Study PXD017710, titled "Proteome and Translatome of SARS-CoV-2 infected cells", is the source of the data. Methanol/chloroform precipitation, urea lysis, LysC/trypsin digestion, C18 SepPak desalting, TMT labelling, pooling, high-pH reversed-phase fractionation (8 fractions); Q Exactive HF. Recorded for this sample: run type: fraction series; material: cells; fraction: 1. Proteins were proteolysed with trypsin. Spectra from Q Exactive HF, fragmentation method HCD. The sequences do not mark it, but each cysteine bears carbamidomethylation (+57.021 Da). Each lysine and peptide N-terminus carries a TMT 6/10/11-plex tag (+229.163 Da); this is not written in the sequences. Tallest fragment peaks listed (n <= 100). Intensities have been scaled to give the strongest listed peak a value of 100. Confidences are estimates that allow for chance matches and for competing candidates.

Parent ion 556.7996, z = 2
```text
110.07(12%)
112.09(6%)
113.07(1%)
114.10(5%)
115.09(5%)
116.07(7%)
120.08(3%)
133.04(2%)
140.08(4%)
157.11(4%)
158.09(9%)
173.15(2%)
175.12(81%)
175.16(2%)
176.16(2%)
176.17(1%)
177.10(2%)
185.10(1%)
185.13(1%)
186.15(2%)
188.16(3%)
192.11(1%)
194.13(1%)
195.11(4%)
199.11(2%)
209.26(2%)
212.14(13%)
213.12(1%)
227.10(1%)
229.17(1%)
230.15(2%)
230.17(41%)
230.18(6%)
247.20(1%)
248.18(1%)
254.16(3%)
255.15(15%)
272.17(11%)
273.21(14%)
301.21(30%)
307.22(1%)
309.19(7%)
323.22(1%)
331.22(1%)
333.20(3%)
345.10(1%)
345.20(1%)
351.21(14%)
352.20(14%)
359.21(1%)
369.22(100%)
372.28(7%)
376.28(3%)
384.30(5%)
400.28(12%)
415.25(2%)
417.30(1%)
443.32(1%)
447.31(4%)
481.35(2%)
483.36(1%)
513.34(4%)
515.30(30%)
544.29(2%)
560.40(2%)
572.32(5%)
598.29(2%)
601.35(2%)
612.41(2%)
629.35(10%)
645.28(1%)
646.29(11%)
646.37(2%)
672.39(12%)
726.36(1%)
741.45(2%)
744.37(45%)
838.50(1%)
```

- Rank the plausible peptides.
  AVDGGDPPR
Confidence: 0.99

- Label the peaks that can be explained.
  175.12 y1 +R; 272.17 y2 +P; 369.22 y3 +P; 598.29 y6 +GGD; 301.21 b1 +A; 400.28 b2 +V; 515.30 b3 +D; 572.32 b4 +G; 629.35 b5 +G; 744.37 b6 +D; 157.11 y1-H2O; 158.09 y1-NH3; 254.16 y2-H2O; 255.15 y2-NH3; 351.21 y3-H2O; 352.20 y3-NH3; 726.36 b6-H2O; 273.21 a1; 372.28 a2; 601.35 a5; 195.11 PP internal; 345.10 DGGD internal; 112.09 R-NH3 immonium; 230.17 cleaved tag

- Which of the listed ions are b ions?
  b1, b2, b3, b4, b5 and b6.